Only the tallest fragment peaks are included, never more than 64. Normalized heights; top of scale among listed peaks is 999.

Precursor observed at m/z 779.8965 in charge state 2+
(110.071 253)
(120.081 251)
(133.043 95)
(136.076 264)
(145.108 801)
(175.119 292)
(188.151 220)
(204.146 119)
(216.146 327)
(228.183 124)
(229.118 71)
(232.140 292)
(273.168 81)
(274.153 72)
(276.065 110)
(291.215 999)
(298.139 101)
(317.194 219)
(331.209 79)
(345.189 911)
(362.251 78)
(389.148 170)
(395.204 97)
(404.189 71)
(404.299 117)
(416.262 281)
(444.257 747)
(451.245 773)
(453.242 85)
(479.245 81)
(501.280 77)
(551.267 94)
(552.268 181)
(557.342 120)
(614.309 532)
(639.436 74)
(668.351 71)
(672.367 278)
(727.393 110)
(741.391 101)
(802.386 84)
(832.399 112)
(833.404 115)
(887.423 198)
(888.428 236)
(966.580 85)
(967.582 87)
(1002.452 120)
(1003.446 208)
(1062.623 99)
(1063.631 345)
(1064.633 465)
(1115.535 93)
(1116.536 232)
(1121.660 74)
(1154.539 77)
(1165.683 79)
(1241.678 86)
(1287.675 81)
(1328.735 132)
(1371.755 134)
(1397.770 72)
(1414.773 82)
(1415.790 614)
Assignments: 291.215 = y1; 345.189 = b2; 145.108 = whole tag; 451.245 = y2; 444.257 = b3; 614.309 = y3; 216.146 = b1; 416.262 = a3; 672.367 = b5; 136.076 = immonium Y; 188.151 = a1; 317.194 = a2; 887.423 = y5; 389.148 = int(LDC[Carbamidomethyl]); 557.342 = b4; 1002.452 = y6; 833.404 = b6 isotope; 832.399 = b6; 276.065 = int(DC[Carbamidomethyl]); 727.393 = y4; 133.043 = immonium C(cam); 1115.535 = y7; 229.118 = int(EV)
Best match: [iTRAQ4plex]-AEVLDC[Carbamidomethyl]LYC[Carbamidomethyl]K[iTRAQ4plex]
Conf.: firm
Other candidates: none
Calculated mass: 1557.7775 Da
Mass error: +0.6 ppm
Intensity explained: 56%
Bond coverage: 9 of 9
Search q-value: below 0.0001
Source protein: Izumo sperm-egg fusion protein 2 (Izumo2, Q9DA16)
Species: Mus musculus
Observed mass: 1557.778 Da
Residues the ladder does not order: none

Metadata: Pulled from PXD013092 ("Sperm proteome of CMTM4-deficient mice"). Species: Mus musculus. Sample details: material: sperm; itraq mix: Cmtm4 knockout and wild type. Digestion: trypsin. MS instrument: Q Exactive.